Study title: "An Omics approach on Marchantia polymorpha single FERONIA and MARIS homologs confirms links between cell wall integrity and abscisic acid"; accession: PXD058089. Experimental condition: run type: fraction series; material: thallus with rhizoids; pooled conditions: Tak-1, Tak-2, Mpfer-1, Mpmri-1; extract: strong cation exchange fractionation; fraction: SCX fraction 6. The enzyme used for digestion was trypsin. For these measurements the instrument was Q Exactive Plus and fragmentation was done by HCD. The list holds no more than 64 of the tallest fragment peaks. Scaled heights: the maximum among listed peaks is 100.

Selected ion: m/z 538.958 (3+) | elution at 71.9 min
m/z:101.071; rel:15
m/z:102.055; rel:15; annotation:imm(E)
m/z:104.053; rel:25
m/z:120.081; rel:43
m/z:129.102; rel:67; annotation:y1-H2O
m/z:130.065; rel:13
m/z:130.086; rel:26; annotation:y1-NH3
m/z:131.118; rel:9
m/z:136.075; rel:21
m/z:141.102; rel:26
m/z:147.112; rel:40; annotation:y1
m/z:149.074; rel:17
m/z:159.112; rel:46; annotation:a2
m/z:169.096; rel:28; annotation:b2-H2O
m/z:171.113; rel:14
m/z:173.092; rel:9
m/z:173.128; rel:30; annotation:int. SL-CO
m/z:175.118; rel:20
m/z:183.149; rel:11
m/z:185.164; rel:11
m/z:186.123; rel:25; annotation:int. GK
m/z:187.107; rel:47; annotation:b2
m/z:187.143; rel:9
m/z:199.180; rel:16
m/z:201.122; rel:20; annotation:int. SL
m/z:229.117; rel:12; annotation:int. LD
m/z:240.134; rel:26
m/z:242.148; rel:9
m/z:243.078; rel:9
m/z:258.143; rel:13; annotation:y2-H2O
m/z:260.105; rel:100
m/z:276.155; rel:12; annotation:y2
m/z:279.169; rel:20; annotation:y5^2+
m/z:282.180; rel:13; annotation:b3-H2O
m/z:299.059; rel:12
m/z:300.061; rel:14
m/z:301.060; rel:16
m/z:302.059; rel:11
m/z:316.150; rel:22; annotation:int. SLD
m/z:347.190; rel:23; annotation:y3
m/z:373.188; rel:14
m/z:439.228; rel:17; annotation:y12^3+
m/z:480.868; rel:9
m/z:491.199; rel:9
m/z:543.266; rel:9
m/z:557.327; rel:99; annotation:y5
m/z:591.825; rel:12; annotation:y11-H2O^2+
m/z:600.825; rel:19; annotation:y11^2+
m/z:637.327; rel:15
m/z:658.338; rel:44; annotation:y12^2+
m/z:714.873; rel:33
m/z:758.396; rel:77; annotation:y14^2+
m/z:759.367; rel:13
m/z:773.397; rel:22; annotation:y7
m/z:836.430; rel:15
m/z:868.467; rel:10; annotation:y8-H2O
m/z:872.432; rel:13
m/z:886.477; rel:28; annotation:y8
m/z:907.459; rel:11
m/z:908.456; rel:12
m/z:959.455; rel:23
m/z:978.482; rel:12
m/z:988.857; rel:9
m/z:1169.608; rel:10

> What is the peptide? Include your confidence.
VSLDEGKLTDPLAEK
Conf.: 0.99